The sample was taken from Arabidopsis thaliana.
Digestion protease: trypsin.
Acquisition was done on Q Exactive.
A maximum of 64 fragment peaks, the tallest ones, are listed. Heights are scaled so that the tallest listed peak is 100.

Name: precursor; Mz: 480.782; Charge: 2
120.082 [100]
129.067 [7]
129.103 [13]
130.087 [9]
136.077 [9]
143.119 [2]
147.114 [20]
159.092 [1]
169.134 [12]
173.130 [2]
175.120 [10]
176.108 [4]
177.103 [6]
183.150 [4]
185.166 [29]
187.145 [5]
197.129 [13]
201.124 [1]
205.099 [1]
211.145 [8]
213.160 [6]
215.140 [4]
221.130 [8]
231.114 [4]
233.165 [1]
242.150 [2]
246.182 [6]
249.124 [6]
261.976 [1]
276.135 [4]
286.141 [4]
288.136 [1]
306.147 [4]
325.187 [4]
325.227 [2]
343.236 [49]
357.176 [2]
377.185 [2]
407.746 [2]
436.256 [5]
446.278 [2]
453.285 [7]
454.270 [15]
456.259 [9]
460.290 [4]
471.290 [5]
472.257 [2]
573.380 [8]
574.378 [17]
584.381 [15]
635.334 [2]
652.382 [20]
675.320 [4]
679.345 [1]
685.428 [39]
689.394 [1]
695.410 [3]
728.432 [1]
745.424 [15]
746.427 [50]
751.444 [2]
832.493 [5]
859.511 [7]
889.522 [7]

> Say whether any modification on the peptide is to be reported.
Negative.

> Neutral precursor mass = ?
959.549 Da, i.e. (m/z − 1.00728) × 2.

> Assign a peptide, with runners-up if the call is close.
{"AGFTLQPVK": "99%"}

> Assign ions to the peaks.
147.11: y1
246.18: y2
343.24: y3
471.29: y4
584.38: y5
685.43: y6
832.49: y7
889.52: y8
129.07: b2
276.14: b3
377.19: b4
129.10: y1-H2O
130.09: y1-NH3
325.23: y3-H2O
453.29: y4-H2O
454.27: y4-NH3
407.75: y7-H2O^2
436.26: y8-H2O^2
472.26: b5-H2O
169.13: internal-PV-CO
177.10: internal-GF-CO
187.15: internal-TL-CO
197.13: internal-PV
205.10: internal-GF
215.14: internal-TL
221.13: internal-FT-CO
231.11: internal-FT-H2O
242.15: internal-LQ
249.12: internal-FT
288.14: internal-GFT-H2O
306.15: internal-GFT
325.19: internal-QPV
120.08: immonium F

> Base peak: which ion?
Ion: immonium F. m/z: 120.082. Corresponds to the immonium ion of phenylalanine.

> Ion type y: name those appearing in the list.
y1, y2, y3, y4, y5, y6, y7 and y8.